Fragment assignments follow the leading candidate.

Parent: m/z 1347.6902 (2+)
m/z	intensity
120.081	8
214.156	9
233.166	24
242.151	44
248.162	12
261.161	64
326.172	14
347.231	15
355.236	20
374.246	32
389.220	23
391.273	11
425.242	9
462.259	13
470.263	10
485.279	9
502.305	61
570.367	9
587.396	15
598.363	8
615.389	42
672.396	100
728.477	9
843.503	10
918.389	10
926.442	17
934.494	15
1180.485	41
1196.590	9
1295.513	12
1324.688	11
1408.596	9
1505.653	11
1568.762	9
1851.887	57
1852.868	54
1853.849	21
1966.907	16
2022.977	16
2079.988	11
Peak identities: immonium F at 120.081, int(IQ-CO) at 214.156, a2 at 233.166, int(IQ) at 242.151, y2 at 248.162, b2 at 261.161, int(IDP) at 326.172, y3 at 347.231, int(IQI) at 355.236, b3 at 374.246, int(FIQ) at 389.220, int(PLDV) at 425.242, y4 at 462.259, int(QIID) at 470.263, b4-NH3 at 485.279, b4 at 502.305, a5 at 587.396, b5-NH3 at 598.363, b5 at 615.389, y6 at 672.396, b6 at 728.477, b7 at 843.503, y16²⁺ at 926.442, y8 at 934.494, y10 at 1196.590, y11 at 1324.688, y13 at 1568.762, y16 at 1851.887, y17 at 1966.907, b17 at 2022.977, y18 at 2079.988
Top hit: LFIQIIDPADEDKFDFDPLDVTK - almost certain
Elemental formula: C125H188N26O40; Calculated monoisotopic mass: 2693.3476 Da; Precursor error: +6.8 ppm; Neutral mass: 2693.366 Da; Order taken from the database: L1-F2, P8-D10, E11-D12, F14-D15, F16-D17, P18-L19, T22-K23

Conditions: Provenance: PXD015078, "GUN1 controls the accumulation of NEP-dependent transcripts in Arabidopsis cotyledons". In terms of species, the sample is from Arabidopsis thaliana. Sample details: strain: Col-0; genotype: wild type; material: seedlings (cotyledons); treatment: none (no lincomycin); time: 6 days after sowing; extract: soluble protein fraction. Digestion enzyme: trypsin. Acquired on Q Exactive.